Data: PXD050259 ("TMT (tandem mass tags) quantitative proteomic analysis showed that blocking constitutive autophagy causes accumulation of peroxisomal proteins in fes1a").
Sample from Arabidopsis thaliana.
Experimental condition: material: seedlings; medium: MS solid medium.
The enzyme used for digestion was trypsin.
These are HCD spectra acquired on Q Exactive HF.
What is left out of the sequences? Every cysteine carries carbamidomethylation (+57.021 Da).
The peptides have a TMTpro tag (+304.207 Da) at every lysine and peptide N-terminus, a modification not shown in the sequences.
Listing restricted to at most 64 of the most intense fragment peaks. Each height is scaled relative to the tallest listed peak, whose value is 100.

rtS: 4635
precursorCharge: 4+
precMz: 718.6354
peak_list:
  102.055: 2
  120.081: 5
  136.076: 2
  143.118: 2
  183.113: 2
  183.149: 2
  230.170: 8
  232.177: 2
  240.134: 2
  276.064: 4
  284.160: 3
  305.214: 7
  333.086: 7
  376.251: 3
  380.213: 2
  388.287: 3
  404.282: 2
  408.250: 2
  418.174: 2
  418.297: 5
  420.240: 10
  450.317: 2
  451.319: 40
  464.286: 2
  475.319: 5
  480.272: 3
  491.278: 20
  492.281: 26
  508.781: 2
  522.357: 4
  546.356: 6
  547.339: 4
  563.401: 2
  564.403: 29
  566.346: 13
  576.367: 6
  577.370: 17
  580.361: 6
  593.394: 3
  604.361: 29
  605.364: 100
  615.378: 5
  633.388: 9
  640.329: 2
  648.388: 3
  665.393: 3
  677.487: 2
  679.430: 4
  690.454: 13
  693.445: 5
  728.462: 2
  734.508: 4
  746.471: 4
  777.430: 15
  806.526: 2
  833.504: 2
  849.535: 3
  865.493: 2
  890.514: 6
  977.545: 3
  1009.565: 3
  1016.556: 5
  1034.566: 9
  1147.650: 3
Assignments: intact tag at 305.214, b1 at 376.251, y1 at 451.319, b2 at 475.319, b3 at 546.356, y2 at 566.346, b4-H2O at 615.378, b4 at 633.388, y3 at 679.430, b5-H2O at 728.462, b5 at 746.471, b6 at 833.504, y5 at 865.493
Proposed peptides:
#1 AVASISAGNDDLIGSM[Oxidation]IADAIDK: 0.90
Elemental formula: C110[13C]14H209N27[15N]4O43S
Theoretical neutral mass: 2870.5192 Da
Matched intensity: 20%
Bond coverage: 10 of 22
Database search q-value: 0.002
Observed mass: 2870.512 Da
Apparently also in the isolation window: IETELSGICDGILK [z=3] - b2 at 547.339, y2 at 564.403, b3 at 648.388, y3 at 677.487, y4 at 734.508, b4 at 777.430, y5 at 849.535, b5 at 890.514, b6 at 977.545, y6 at 1009.565, b7 at 1034.566, b8 at 1147.650